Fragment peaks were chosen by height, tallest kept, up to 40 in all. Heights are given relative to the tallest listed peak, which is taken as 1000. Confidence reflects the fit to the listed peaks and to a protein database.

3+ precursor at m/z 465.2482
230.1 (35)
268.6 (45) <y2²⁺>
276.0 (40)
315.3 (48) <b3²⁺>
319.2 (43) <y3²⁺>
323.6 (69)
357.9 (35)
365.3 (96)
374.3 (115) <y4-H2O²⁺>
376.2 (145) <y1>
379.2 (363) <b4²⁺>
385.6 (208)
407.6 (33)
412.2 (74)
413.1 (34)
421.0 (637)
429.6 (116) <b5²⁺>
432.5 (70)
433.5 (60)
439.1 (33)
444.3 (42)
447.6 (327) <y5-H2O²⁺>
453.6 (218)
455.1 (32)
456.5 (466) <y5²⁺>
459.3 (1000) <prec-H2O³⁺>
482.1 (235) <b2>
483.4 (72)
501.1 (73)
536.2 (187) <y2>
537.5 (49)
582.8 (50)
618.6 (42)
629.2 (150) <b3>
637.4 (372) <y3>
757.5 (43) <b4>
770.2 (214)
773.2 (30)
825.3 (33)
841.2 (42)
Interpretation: [TMT6plex]-DHFQTC[Carbamidomethyl]K[TMT6plex]
P(correct): 98%
Close rivals: n/a
Modified residues: a TMT 6/10/11-plex tag on the N-terminus, carbamidomethylation on C6 and a TMT 6/10/11-plex tag on K7
Formula: C55[13C]8H98N14[15N]2O17S
Monoisotopic mass: 1392.7226 Da
Precursor mass error: +0.1 ppm
Matched intensity: 61%
Bonds covered: 5 of 6
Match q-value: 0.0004
Precursor neutral mass: 1392.723 Da
Order not fixed by the main ion series: D1-H2

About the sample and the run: The study's record names Homo sapiens and Mus musculus. Sample details: material: hippocampus; tmt channels: Ubqln2 knockout and wild type littermates mixed; method: TMT10-plex SPS-MS3, Orbitrap Fusion; fraction: 5. Proteolysis was carried out with trypsin. The method of fragmentation was CID. Fragments were measured at unit resolution, so match them within 0.5 m/z.